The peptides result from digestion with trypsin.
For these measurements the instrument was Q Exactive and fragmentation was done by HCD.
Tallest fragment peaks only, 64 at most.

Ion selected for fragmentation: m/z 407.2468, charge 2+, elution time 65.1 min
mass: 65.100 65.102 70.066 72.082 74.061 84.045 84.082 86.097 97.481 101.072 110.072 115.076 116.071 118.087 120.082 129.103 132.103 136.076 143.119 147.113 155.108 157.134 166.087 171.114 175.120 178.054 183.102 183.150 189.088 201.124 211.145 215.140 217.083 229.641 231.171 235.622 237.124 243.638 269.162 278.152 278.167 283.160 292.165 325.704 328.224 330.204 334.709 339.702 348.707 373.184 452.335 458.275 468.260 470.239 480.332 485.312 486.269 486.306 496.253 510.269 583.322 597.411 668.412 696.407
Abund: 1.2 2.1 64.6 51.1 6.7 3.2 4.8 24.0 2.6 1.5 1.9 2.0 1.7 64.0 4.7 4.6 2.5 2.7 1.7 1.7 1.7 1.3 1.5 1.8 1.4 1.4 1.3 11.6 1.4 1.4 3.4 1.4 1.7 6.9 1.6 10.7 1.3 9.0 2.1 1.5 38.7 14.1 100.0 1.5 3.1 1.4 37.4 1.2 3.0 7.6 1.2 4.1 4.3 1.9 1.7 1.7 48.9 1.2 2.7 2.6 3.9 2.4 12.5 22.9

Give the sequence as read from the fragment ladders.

The 2+ precursor ion, m/z 407.2468, has neutral mass 812.479 Da.

The y ladder begins at 19.018 (water plus a proton) and is read from the C-terminus:
y1 118.087: +99.069 = V
y2 231.171: +113.084 = L/I
y3 328.224: +97.053 = P
y5 597.411: +269.187 = possibly L/I + R (order not shown)
From the last y ion up to MH+: 216.08 = possibly C + L/I, or D + T, or E + S (order not shown)

b ions in order from the N-terminus, measured from a proton (1.007):
b2 217.083: +216.076 = possibly C + L/I, or D + T, or E + S (order not shown)
b3 373.184: +156.101 = R
b4 486.269: +113.085 = L/I
b5 583.322: +97.053 = P
b6 696.407: +113.085 = L/I
Difference between MH+ less water and the last b ion: 99.07 = V

Sequence with mass gaps: (216.076 Da)RLPLV. L stands for leucine or isoleucine, which have the same mass.

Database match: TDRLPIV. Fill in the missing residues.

Gap 216.076 -> TD (216.075)
Its calculated mass is 812.476 Da, and the precursor gives 812.479.

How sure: 90%
Annotation: 70.066 (imm P); 72.082 (imm V); 74.061 (a1); 86.097 (imm L/I); 118.087 (y1); 183.150 (internal LP-CO); 189.088 (a2); 211.145 (internal LP); 217.083 (b2); 231.171 (y2); 243.638 (b4(2+)); 283.160 (b5-H2O(2+)); 292.165 (b5(2+)); 328.224 (y3); 339.702 (b6-H2O(2+)); 348.707 (b6(2+)); 373.184 (b3); 458.275 (a4); 468.260 (b4-H2O); 480.332 (internal RLPI); 486.269 (b4); 583.322 (b5); 597.411 (y5); 668.412 (a6); 696.407 (b6)